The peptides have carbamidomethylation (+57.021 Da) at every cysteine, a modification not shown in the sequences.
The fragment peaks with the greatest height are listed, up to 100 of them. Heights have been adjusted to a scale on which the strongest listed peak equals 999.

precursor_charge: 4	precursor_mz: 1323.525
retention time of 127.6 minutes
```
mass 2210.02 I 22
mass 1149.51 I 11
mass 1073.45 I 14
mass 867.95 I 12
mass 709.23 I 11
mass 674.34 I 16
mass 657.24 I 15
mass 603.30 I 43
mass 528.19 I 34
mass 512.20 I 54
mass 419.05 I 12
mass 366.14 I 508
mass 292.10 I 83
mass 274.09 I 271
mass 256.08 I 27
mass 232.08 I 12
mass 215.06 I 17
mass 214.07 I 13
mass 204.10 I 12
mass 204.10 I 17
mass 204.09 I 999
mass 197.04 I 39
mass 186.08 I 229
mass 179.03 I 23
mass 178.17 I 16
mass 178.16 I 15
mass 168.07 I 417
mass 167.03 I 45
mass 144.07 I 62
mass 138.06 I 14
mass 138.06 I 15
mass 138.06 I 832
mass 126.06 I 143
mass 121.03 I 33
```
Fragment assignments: none
First choice: no peptide assigned
Observed mass: 5290.071 Da

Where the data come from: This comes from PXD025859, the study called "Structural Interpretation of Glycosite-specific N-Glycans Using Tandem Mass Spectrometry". Conditions of this sample: organism: Mus musculus; material: brain; treatment: untreated; extract: C18 desalting, MAX then HILIC glycopeptide enrichment. The proteins were cleaved with trypsin. Instrument = Orbitrap Fusion Lumos; fragmentation = HCD.